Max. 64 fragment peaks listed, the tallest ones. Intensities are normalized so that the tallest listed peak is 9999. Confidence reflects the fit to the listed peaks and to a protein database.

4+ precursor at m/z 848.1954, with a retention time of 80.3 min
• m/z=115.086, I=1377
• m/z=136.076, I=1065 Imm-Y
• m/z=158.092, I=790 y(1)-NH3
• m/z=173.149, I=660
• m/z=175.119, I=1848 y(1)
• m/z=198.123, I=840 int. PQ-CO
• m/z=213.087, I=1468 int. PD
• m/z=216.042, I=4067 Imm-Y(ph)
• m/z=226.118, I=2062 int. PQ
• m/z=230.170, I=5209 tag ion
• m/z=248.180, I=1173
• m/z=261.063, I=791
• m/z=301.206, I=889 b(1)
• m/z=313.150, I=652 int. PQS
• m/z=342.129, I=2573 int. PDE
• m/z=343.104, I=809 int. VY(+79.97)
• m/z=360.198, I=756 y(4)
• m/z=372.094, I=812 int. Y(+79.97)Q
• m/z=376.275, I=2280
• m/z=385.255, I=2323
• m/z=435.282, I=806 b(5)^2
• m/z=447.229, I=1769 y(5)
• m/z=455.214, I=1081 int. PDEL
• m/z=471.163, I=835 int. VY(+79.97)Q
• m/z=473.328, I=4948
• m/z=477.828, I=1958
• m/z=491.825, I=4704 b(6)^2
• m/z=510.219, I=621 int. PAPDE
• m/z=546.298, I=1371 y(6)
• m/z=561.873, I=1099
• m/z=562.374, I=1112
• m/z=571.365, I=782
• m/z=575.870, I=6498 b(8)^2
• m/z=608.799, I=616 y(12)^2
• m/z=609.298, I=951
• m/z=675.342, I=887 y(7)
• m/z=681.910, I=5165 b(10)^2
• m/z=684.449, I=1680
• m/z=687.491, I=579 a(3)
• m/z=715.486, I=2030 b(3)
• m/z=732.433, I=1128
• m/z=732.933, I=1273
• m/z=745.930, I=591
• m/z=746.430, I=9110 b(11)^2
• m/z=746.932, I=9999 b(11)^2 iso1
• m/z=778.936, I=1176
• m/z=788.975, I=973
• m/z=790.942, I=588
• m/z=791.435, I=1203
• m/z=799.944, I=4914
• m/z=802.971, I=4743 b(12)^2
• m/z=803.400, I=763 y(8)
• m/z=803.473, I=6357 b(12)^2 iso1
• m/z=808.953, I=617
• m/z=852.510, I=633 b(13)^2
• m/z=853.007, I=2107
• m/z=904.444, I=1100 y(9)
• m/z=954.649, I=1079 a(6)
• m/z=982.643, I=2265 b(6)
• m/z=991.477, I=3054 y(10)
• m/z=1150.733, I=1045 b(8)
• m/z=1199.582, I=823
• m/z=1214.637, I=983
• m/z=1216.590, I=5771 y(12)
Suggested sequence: (+229.16)-AGK(+229.16)PGLPAPDELVY(+79.97)QVPQSTQEVSGAGR
How sure: confident
Other candidates: none
Monoisotopic mass: 3388.7434 Da; Mass error: +2.7 ppm; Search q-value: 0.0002; Observed mass: 3388.752 Da

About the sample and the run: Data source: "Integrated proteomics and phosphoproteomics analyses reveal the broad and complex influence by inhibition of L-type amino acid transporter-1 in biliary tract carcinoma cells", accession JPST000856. organism=Homo sapiens. Experimental condition: strain: HuCCT1; material: biliary tract cancer cells; extract: IMAC phosphopeptide enrichment. Digestion: trypsin. The mass spectrometer used for acquisition was Q Exactive.